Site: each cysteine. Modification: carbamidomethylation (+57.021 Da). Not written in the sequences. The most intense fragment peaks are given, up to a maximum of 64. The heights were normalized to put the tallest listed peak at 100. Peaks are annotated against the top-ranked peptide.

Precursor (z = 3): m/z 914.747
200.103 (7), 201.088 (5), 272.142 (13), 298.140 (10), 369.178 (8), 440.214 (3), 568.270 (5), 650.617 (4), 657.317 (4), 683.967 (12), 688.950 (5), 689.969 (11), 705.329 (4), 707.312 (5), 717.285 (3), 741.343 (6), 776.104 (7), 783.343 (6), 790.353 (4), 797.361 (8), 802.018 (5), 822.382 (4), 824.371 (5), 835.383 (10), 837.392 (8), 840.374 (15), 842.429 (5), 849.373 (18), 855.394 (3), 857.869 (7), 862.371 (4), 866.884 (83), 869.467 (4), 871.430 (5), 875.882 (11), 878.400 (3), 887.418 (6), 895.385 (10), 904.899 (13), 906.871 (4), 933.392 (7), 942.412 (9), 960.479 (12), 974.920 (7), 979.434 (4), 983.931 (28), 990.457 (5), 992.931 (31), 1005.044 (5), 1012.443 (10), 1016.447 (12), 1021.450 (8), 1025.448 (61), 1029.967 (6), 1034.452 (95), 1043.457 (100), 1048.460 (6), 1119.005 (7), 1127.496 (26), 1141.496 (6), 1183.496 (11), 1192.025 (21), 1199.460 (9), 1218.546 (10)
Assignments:
- 657.317: y7
- 1199.460: b10
- 849.373: b15++
- 942.412: b17++
- 992.931: b18++
- 1043.457: b19++
- 1127.496: b21++
- 1192.025: b22++
- 200.103: y2-H2O
- 201.088: y2-NH3
- 741.343: y8-NH3
- 840.374: b15-H2O++
- 904.899: b16-H2O++
- 933.392: b17-H2O++
- 983.931: b18-H2O++
- 1034.452: b19-H2O++
- 1183.496: b22-NH3++
- 1218.546: b23-H2O++
- 298.140: PAE internal
- 369.178: PAEA internal
- 440.214: PAEAA internal
- 568.270: PAEAAQ internal
Hits:
1. ECEGEKAEEHKVN(deam)GVEGTTPAEAAQA	0.80
2. something else	0.20
Neutral mass: 2741.219 Da

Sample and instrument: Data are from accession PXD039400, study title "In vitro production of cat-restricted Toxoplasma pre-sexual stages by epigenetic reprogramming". Organisms in this study: Homo sapiens and Toxoplasma gondii RH. Experimental condition: strain: RH AP2XII-1 mAID / AP2XI-2 mAID; material: infected human foreskin fibroblast cells; genotype: AP2XII-1 and AP2XI-2 conditional double knockdown (auxin-inducible degron); treatment: indole-3-acetic acid (AP2 depletion); time: 48 h; medium: DMEM with 10% fetal bovine serum. Digestion: trypsin. Which instrument? Q Exactive HF.